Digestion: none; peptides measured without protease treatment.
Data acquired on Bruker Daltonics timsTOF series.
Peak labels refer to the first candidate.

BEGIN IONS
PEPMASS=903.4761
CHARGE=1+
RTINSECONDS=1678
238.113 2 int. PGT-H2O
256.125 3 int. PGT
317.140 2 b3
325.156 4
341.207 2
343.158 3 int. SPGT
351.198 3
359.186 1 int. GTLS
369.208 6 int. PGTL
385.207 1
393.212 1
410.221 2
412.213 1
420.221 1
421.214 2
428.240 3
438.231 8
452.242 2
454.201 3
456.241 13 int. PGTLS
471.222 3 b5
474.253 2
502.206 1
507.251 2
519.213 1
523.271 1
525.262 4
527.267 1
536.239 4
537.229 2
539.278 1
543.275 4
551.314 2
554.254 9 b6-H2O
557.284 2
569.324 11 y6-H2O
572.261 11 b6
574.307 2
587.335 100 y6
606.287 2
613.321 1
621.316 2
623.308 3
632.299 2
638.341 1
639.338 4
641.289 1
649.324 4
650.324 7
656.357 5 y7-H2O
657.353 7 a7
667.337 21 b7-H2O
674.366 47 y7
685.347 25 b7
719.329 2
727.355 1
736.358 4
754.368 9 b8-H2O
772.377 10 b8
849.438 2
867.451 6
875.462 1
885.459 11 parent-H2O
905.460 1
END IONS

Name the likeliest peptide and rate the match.
TQSPGTLSL
Confidence in the match: 99%

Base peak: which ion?
The signal at m/z 587.335 is annotated y6: the last 6 residues (PGTLSL), charge 1+.

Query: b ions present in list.
b3, b5, b6, b7 and b8.

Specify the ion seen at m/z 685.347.
Ion: b7. m/z: 685.347. Corresponds to the first 7 residues (TQSPGTL), charge 1+.

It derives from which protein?
Immunoglobulin kappa variable 3-20 (IGKV3-20, P01619), residues 25 to 33.